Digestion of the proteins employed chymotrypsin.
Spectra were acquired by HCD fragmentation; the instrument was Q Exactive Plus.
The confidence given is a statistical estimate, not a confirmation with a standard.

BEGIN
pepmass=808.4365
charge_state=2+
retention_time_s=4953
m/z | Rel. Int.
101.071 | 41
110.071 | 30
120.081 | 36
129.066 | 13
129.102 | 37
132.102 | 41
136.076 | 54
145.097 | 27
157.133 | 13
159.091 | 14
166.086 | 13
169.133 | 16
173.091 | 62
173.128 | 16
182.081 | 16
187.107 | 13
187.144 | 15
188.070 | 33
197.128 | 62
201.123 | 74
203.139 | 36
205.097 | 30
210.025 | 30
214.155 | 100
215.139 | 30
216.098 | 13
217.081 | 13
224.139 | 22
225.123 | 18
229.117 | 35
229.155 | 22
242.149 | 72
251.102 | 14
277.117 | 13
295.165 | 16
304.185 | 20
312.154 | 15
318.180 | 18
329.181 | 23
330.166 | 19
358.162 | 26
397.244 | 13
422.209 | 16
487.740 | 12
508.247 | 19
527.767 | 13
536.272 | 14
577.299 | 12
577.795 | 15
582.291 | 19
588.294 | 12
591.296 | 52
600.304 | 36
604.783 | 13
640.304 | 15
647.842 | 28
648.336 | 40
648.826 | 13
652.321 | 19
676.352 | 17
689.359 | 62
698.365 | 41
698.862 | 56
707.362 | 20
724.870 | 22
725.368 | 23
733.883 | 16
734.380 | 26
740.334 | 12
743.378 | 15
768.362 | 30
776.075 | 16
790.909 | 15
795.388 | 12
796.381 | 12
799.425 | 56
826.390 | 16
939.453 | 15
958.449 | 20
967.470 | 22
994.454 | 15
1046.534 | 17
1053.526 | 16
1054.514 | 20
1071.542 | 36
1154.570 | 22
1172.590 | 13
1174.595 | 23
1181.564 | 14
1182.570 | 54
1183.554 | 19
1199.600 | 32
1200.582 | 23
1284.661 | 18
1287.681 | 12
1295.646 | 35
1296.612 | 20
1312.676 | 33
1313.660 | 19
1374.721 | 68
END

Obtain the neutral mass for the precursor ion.
Neutral mass: 1614.858 Da; formula: (m/z − 1.00728) × 2.

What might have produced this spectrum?
QLSLQERESQLTAL, secure, 99%

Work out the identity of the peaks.
214.155 is a2 | 201.123 is internal-LS | 242.149 is b2 | 1374.721 is y12 | 197.128 is internal-LT-H2O | 173.091 is internal-TA | 799.425 is precursor-H2O(2+) | 698.862 is b12-NH3(2+) | 1182.570 is b10-NH3 | 591.296 is b10-H2O(2+) | 101.071 is a1 | 698.365 is b12-H2O(2+) | 132.102 is y1 | 648.336 is b11-NH3(2+) | 600.304 is b10(2+) | 1071.542 is b9 | 203.139 is y2 | 1295.646 is b11-NH3 | 1312.676 is b11 | 1199.600 is b10 | 215.139 is internal-LT | 647.842 is b11-H2O(2+) | 145.097 is internal-TA-CO | 734.380 is b13-NH3(2+) | 1174.595 is y10 | 329.181 is b3 | 224.139 is b2-H2O | 967.470 is b8-NH3 | 304.185 is y3 | 707.362 is b12(2+) | 1054.514 is b9-NH3 | 225.123 is b2-NH3 | 1046.534 is y9 | 733.883 is b13-H2O(2+) | 1053.526 is b9-H2O | 173.128 is internal-LS-CO | 187.144 is internal-LT-CO | 312.154 is b3-NH3 | 536.272 is b9(2+) | 217.081 is internal-ES | 527.767 is b9-NH3(2+) | 216.098 is internal-SQ | 1287.681 is y11

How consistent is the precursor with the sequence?
Calculated m/z: 808.4361; error: +0.5 ppm.

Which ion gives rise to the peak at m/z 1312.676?
It is b11 at m/z 1312.676: the first 11 residues (QLSLQERESQL), charge 1+.

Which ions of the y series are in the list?
y1, y2, y3, y9, y10, y11 and y12.